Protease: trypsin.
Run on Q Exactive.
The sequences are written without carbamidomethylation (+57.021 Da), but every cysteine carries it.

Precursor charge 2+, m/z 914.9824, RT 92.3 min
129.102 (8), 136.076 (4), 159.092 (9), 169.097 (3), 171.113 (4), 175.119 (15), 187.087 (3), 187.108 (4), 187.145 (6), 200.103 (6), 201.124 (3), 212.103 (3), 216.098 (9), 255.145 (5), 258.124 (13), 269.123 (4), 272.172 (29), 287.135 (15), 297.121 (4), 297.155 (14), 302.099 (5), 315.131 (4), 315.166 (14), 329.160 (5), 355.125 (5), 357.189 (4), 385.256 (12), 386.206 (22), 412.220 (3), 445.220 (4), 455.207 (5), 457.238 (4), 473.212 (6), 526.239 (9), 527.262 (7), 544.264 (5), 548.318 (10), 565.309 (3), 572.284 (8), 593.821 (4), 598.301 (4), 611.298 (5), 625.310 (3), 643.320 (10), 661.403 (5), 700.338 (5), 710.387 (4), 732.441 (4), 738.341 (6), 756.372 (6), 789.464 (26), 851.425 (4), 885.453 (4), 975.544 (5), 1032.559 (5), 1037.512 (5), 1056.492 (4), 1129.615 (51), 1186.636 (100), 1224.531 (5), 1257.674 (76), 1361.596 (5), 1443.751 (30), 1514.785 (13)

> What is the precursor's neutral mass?
The expression (m/z − 1.00728) × 2 evaluates to 1827.950 Da.

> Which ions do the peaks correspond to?
175.119 [y1], 272.172 [y2], 385.256 [y3], 548.318 [y4], 661.403 [y5], 732.441 [y6], 789.464 [y7], 975.544 [y8], 1032.559 [y9], 1129.615 [y10], 565.309 [y10^2+], 1186.636 [y11], 593.821 [y11^2+], 1257.674 [y12], 1443.751 [y13], 1514.785 [y14], 187.108 [b2], 315.166 [b3], 386.206 [b4], 572.284 [b5], 643.320 [b6], 700.338 [b7], 255.145 [y2-17], 169.097 [b2-18], 297.155 [b3-18], 625.310 [b6-18], 200.103 [int(QA)], 212.103 [int(GPG)], 216.098 [int(SQ)], 258.124 [int(AW)], 269.123 [int(SQA-18)], 287.135 [int(SQA)], 329.160 [int(AWA)], 473.212 [int(SQAW)], 136.076 [immonium Y], 159.092 [immonium W]

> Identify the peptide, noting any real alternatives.
VSQAWAGPGWGALYLPR - 0.99